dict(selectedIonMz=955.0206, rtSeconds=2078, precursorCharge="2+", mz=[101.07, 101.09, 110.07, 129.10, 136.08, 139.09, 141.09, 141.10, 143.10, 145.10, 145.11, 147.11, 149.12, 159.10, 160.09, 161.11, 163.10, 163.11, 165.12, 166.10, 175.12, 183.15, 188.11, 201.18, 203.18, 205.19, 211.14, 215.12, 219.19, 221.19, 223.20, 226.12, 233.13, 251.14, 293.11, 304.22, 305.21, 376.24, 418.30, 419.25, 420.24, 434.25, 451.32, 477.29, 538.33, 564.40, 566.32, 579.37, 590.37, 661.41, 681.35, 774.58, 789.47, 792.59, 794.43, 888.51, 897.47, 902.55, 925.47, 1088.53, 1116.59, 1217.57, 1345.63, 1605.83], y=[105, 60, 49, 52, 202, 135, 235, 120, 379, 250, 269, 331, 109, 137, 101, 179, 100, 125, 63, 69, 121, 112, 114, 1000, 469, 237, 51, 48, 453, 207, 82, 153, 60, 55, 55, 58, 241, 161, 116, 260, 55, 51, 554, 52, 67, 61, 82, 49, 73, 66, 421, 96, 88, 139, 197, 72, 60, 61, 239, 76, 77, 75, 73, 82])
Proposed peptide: [+304.2054]-NFDLMYEQIK[+304.2054]
Confidence: confident
Elemental formula: C73[13C]14H137N19[15N]2O24S | Precursor error: -0.5 ppm | Measured neutral mass: 1908.027 Da | Specificity: one end was not made by the enzyme | Order taken from the database: none
Peak identities: {"immonium Q": 101.07, "immonium Y": 136.08, "intact tag": 305.21, "b1": 419.25, "y1": 451.32, "a2": 538.33, "y2": 564.40, "b2": 566.32, "b3": 681.35, "b4": 794.43, "a5": 897.47, "b5": 925.47, "b6": 1088.53, "b7": 1217.57, "b8": 1345.63}

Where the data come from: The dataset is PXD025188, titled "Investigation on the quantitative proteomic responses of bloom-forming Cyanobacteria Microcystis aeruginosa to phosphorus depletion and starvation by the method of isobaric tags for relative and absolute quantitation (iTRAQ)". Sample origin: Microcystis aeruginosa. Sample details: strain: FACHB-905; material: cells; medium: BG-11 with varied phosphorus; time: 7 days; mixed conditions: phosphorus 5.4 mg/L (2 replicates), 0.054 mg/L (3 replicates), 0 mg/L (3 replicates); fraction: SCX fraction 6. The proteins were cleaved with trypsin. Setup: Q Exactive HF, HCD.